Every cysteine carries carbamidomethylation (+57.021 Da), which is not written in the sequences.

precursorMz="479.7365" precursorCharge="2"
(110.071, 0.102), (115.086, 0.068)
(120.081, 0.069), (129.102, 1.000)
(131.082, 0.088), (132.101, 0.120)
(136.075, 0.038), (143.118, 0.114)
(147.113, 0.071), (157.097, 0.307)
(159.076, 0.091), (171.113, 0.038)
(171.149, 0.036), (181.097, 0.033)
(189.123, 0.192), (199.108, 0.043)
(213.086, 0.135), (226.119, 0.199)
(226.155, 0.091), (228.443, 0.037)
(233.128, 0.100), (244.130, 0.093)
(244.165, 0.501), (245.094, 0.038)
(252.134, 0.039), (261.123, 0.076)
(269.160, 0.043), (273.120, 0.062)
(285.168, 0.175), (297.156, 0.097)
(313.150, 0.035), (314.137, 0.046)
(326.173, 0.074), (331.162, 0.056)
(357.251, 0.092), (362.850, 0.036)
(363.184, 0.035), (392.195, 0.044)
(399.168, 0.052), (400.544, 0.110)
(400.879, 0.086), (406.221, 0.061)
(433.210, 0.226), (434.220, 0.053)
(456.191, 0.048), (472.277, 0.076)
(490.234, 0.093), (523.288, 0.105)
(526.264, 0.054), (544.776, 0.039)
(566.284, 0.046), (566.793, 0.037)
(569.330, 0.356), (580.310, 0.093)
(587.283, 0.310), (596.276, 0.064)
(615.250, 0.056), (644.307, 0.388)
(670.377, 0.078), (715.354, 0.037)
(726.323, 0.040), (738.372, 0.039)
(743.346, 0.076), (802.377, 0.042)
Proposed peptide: GVSAGPGPM[+15.9949]GL, probability 0.65; else GVSAGPGP[+15.9949]MGL, probability 0.30
Same sequence; the site is what is uncertain.
Assigned peaks, assuming the first:
132.101	y1
189.123	y2
433.210	y4
490.234	y5
587.283	y6
644.307	y7
715.354	y8
802.377	y9
157.097	b2
244.130	b3
526.264	b7
171.113	y2-H2O
523.288	y6-CH4SO
580.310	y7-CH4SO
226.119	b3-H2O
297.156	b4-H2O
129.102	a2
131.082	int(SA-CO)
159.076	int(SA)
245.094	int(PM[+15.9949])
252.134	int(PGP)
313.150	int(SAGP)
399.168	int(PGPM[+15.9949])
456.191	int(PGPM[+15.9949]G)

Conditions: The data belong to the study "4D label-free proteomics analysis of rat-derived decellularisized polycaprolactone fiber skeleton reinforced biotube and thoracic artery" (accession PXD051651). The analysed material came from Rattus norvegicus. Experimental condition: material: decellularized polycaprolactone fiber reinforced biotube. Protease used: trypsin. Run on Orbitrap Fusion, fragmented with HCD.